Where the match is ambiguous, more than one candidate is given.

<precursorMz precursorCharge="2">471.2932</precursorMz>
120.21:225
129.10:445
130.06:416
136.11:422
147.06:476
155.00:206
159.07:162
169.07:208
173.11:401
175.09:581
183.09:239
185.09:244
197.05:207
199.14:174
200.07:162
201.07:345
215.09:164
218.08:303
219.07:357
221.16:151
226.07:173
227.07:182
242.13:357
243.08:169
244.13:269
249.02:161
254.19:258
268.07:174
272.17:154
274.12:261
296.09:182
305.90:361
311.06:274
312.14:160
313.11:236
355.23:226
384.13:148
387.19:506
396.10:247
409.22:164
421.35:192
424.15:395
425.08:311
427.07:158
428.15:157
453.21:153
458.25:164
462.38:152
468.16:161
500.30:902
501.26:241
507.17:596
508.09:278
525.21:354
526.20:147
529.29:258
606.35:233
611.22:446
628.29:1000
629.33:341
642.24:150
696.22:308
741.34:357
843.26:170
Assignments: 173.11 [a2] | 175.09 [y1] | 183.09 [b2-H2O] | 201.07 [b2] | 274.12 [y2] | 296.09 [b3-H2O] | 387.19 [y3] | 458.25 [y4] | 462.38 [prec-H2O²⁺] | 628.29 [y5] | 629.33 [y5 iso1] | 741.34 [y6]
Leading candidate: EALK(ac)ALVR, near certain
Mods: acetylation on K4; Calculated monoisotopic mass: 940.5706 Da; Error: +1.4 ppm; Intensity explained: 25%; Bonds covered: 6 of 7; Precursor neutral mass: 940.572 Da; Order not fixed by the main ion series: E1-A2

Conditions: The sample analysed here came from Mus musculus. For these measurements the instrument was Orbitrap Fusion Lumos. Fragment tolerance: 0.5 m/z.